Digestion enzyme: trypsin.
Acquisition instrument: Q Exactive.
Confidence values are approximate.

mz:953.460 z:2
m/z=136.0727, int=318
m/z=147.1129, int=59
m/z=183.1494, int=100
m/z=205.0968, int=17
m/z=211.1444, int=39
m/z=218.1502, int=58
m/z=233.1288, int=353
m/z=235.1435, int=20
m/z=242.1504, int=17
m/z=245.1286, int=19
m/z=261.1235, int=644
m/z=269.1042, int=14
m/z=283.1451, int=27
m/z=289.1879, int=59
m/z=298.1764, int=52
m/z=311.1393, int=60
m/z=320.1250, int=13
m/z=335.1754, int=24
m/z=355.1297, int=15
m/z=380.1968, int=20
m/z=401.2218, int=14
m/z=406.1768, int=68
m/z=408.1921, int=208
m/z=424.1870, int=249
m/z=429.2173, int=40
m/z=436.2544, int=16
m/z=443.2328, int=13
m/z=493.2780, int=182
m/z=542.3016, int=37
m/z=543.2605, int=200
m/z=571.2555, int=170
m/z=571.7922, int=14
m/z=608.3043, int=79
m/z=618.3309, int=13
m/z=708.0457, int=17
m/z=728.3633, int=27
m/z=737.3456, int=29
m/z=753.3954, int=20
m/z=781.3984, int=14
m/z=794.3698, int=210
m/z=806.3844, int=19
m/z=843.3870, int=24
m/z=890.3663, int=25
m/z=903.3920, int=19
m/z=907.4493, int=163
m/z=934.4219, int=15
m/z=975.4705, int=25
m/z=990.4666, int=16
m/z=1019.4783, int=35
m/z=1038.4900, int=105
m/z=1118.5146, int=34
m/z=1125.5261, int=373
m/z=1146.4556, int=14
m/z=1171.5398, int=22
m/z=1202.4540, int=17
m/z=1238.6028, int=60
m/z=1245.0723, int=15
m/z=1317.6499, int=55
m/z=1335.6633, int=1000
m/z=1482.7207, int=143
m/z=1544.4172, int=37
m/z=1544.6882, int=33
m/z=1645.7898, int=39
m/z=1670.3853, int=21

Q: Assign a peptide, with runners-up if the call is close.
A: YPYFPISMLGEDGFAAK
P(correct): 0.99
Alternative assignments: nothing close

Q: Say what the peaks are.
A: y13 1335.6633 | b2 261.1235 | y11 1125.5261 | a2 233.1288 | b3 424.1870 | y8 794.3698 | int. PYF 408.1921 | a4 543.2605 | y5 493.2780 | b4 571.2555 | y9 907.4493 | y14 1482.7207 | y10 1038.4900 | int. PI-CO 183.1494 | y6 608.3043 | b3-H2O 406.1768 | y12 1238.6028 | int. YF 311.1393 | y1 147.1129 | y3 289.1879 | y2 218.1502 | y13-H2O 1317.6499 | int. PIS 298.1764 | int. PISM 429.2173 | int. PI 211.1444 | y15 1645.7898 | int. PISML 542.3016 | y7 737.3456 | int. YF-CO 283.1451 | a6 753.3954 | int. FP 245.1286 | int. GF 205.0968 | y4 436.2544 | b6 781.3984 | int. PYFPI 618.3309 | int. DGF 320.1250

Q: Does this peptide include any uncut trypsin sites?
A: No.

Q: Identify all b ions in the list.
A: b2, b3, b4 and b6.

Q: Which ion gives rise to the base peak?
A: Assignment for m/z 1335.6633: y13, i.e. the last 13 residues (PISMLGEDGFAAK), charge 1+.

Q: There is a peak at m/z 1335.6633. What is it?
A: You are looking at y13 at m/z 1335.6633, which corresponds to the last 13 residues (PISMLGEDGFAAK), charge 1+.